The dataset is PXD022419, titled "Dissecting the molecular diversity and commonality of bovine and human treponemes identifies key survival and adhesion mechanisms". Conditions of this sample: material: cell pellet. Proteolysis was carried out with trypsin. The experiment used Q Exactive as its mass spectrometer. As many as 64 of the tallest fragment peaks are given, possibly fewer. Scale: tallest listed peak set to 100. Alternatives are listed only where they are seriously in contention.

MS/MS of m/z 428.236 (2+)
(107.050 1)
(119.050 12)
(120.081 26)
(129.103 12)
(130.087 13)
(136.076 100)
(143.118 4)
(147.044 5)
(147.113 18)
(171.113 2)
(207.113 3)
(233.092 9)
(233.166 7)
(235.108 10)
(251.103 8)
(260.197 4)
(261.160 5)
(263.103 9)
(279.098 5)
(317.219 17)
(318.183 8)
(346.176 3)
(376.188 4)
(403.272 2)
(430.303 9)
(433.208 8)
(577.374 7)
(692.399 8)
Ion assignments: 120.081 immonium F; 129.103 y1-H2O; 130.087 y1-NH3; 136.076 immonium Y; 143.118 IG-CO internal; 147.113 y1; 171.113 IG internal; 233.166 FI-CO internal; 235.108 DF-CO internal; 251.103 a2; 260.197 y2; 261.160 FI internal; 263.103 DF internal; 279.098 b2; 317.219 y3; 318.183 FIG internal; 376.188 DFI internal; 430.303 y4; 433.208 DFIG internal; 577.374 y5; 692.399 y6
Likeliest peptide: YDFIGLK
Match confidence: 0.50
Lower-ranked matches: YDFIGIK 0.50
The I/L forms fit the peaks equally well.
Observed mass: 854.457 Da